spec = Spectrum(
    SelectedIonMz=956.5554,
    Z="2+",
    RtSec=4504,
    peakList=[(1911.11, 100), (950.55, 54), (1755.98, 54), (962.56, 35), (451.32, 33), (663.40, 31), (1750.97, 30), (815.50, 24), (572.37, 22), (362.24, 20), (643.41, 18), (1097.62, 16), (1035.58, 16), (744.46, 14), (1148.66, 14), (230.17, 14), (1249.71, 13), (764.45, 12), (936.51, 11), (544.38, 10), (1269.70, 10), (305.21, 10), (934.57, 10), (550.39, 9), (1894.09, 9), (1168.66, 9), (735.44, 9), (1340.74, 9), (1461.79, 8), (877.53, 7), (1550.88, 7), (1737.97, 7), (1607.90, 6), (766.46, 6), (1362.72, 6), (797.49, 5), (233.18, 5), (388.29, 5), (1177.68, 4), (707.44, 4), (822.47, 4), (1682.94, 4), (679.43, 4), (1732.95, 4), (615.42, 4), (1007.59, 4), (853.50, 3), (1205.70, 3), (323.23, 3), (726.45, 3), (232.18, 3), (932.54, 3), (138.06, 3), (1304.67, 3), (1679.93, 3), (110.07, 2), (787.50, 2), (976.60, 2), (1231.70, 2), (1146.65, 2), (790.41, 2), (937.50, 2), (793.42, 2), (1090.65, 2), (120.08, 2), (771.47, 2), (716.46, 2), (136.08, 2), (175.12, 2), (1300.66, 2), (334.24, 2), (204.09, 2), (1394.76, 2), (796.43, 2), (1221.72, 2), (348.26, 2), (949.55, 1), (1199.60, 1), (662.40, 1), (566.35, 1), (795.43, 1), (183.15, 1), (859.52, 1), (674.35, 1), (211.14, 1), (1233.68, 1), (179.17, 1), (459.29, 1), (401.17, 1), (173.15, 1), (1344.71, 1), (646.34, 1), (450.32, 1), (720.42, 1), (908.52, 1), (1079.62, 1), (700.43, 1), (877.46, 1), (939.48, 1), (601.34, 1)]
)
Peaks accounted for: {"immonium F": 120.08, "internal-PL-CO": 183.15, "internal-PL": 211.14, "tag ion": 305.21, "a1": 334.24, "b1": 362.24, "internal-PSSE": 401.17, "y1": 451.32, "b2": 459.29, "a3": 544.38, "y2": 550.39, "b3": 572.37, "internal-PLATAF": 601.34, "a4": 615.42, "b4": 643.41, "y3": 679.43, "a5": 716.46, "b5-H2O": 726.45, "b5": 744.46, "y4": 766.46, "a6": 787.50, "b6-H2O": 797.49, "b6": 815.50, "y5": 853.50, "y6-H2O": 932.54, "a7": 934.57, "y6": 950.55, "b7": 962.56, "y7-H2O": 1079.62, "y7": 1097.62, "b9": 1146.65, "y8": 1168.66, "b10": 1233.68, "y9": 1269.70, "y10": 1340.74, "b11-H2O": 1344.71, "b11": 1362.72, "b12": 1461.79, "y12": 1550.88}
Peptide call: (tmtpro)-GPLATAFPSSEVK(tmtpro) (near certain)
Calculated monoisotopic mass: 1911.0963 Da | Precursor mass error: -0.0 ppm | Explained intensity: 46% | Cleavages seen: 12 of 12 | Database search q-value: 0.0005 | Protein match: Centromere/kinetochore protein zw10 homolog (Zw10, Q4V8C2) | Position in protein: 744-756 | Stretches of unproven order: none

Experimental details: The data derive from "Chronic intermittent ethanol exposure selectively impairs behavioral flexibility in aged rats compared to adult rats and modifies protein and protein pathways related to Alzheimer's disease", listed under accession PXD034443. Taxonomy: Rattus norvegicus. The digestion used trypsin. Mass spectrometer used: Q Exactive HF.